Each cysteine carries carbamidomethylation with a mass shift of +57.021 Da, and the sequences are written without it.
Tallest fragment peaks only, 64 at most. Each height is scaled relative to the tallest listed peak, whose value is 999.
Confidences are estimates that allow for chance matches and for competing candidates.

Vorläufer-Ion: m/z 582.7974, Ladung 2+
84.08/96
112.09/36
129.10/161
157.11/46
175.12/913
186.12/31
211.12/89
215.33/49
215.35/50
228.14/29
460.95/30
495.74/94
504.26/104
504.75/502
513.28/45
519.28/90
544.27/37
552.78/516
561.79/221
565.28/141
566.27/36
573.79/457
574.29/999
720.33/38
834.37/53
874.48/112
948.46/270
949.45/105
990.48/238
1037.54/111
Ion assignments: 175.12: y1 +R; 228.14: b2 +AR; 504.26: b4 +FE; 720.33: b6 +SE; 834.37: b7 +N; 990.48: b8 +R; 495.74: b8^2+; 157.11: y1-18; 211.12: b2-17; 573.79: p-18^2+; 574.29: p-17^2+; 112.09: imm R-17
Possible identities:
* ARFESENRR (firm, 98%)
Calculated monoisotopic mass: 1163.5796 Da
Share of listed intensity explained: 54%
Bonds covered: 5 of 8
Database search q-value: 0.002
From protein: DNA-directed RNA polymerase subunit beta' (rpoC, Q0RRS9)
Position in protein: 1159-1167
Taxon: Frankia alni
Precursor neutral mass: 1163.580 Da

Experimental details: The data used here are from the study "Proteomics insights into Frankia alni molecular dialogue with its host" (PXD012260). The sample derives from Frankia alni ACN14a. Conditions of this sample: strain: ACN14a. Digestion of the proteins employed trypsin. Analysis was carried out on Q Exactive.